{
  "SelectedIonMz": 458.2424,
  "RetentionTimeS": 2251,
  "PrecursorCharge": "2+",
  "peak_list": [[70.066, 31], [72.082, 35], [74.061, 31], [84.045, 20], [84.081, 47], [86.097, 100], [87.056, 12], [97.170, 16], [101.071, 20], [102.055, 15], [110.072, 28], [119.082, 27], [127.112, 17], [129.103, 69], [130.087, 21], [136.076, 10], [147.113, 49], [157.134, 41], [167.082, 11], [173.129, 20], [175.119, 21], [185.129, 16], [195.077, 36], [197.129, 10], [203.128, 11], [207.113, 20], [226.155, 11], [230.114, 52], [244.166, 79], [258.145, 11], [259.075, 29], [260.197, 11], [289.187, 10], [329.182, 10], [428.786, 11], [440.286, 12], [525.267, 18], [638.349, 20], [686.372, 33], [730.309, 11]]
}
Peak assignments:
| m/z | ion |
|---|---|
| 147.113 | y1 +K |
| 244.166 | y2 +P |
| 686.372 | y6 |
| 230.114 | b2 +TQ |
| 329.182 | b3 +V |
| 129.103 | y1-18 |
| 130.087 | y1-17 |
| 226.155 | y2-18 |
| 74.061 | a1 |
| 70.066 | imm(P) |
| 72.082 | imm(V) |
| 84.045 | imm(E-18) |
| 84.081 | imm(K-17) |
| 101.071 | imm(Q) |
| 102.055 | imm(E) |
Sequence: TQVEVDPK 95%
Mods: none | Molecular formula: C39H66N10O15 | Calculated monoisotopic mass: 914.4709 Da | Explained intensity: 50% | Cleavages seen: 4 of 7 | Protein's organism: Drosophila melanogaster | Observed mass: 914.470 Da

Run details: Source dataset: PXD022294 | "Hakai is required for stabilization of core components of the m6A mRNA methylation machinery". This sample is of Drosophila melanogaster origin. Conditions of this sample: strain: S2R+; material: cells; genotype: control knockdown (lacZ dsRNA). Peptides were generated by digestion with trypsin. The spectra come from Q Exactive Plus, and fragmentation was by HCD.